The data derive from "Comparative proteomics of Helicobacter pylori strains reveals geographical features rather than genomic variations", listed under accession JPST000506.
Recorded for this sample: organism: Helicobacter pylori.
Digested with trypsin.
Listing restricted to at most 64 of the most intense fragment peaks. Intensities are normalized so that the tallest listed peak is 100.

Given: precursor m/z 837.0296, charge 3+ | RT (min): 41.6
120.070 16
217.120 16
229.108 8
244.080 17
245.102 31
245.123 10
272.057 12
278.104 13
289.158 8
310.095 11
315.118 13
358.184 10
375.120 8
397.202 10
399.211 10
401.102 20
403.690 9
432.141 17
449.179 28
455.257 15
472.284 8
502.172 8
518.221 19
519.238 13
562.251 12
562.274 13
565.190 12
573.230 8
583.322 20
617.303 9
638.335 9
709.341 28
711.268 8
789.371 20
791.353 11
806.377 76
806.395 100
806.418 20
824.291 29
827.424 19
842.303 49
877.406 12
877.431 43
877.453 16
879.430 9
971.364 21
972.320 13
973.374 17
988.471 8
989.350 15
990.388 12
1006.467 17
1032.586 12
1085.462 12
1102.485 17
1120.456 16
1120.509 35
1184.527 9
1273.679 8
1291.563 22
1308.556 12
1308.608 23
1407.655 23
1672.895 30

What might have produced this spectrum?
QC[Carbamidomethyl]EFYNFLVGMNEAPFIC[Carbamidomethyl]NR
Assignment confidence: confident

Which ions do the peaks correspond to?
y6: 806.40
b6: 842.30
y7: 877.43
y9: 1120.51
b6-H2O: 824.29
y5: 709.34
y12: 1407.66
y11: 1308.61
y11-NH3: 1291.56
b7-H2O: 971.36
y6-NH3: 789.37
y8: 1006.47
b8: 1102.49
y4: 562.27
b9-NH3: 1184.53
y2: 289.16
y8-H2O: 988.47

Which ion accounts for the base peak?
The signal at m/z 806.395 corresponds to y6, namely the last 6 residues (PFICNR), charge 1+.

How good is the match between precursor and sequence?
The mass error is -14.1 ppm, as the calculated m/z is 837.0414.

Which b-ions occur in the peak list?
b6 and b8.